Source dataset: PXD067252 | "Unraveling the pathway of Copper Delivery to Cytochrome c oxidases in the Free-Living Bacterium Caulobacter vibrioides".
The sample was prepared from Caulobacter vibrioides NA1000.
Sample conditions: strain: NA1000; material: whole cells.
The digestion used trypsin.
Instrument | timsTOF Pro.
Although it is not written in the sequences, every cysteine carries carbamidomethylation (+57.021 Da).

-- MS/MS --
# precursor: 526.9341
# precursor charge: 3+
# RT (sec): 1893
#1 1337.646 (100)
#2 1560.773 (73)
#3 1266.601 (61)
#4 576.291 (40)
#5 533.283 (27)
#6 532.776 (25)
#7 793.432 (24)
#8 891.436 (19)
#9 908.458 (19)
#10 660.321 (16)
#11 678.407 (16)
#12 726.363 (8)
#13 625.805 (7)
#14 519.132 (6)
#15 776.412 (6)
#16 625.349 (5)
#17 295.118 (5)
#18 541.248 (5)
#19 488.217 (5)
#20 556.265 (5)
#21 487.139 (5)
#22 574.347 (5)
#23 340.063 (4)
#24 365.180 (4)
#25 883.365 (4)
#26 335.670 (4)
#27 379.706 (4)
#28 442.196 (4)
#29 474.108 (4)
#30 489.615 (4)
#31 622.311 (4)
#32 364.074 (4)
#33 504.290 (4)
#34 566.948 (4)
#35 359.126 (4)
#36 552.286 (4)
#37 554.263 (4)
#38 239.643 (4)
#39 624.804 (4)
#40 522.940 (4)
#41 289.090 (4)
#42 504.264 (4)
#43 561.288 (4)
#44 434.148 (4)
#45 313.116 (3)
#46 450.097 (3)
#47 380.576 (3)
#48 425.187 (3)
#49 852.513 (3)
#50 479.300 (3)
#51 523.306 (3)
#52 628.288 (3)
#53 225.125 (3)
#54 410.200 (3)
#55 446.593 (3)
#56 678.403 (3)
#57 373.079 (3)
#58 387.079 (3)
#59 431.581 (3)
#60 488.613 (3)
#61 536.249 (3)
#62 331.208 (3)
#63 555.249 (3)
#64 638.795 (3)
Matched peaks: 239.643: y3(2+); 678.403: y5; 793.432: y6; 908.458: y7; 504.264: y8(2+); 532.776: y9(2+); 576.291: y10(2+); 1266.601: y11; 1337.646: y12; 574.347: y4-NH3; 776.412: y6-NH3; 891.436: y7-NH3; 624.804: y11-H2O(2+); 660.321: y12-H2O(2+); 225.125: b2-NH3; 410.200: b4-H2O; 554.263: b6-H2O; 883.365: b9-H2O; 504.290: int(SIFR); 533.283: y9(2+) iso1
Leading candidate: QIADSGVDDSIFRR
Assignment confidence: secure
PTMs: none
Elemental formula: C66H107N21O24
Theoretical neutral mass: 1577.7798 Da
Intensity explained: 59%
Precursor neutral mass: 1577.780 Da
Residues whose order the peaks leave open: Q1-I2, S10-I11, F12-R14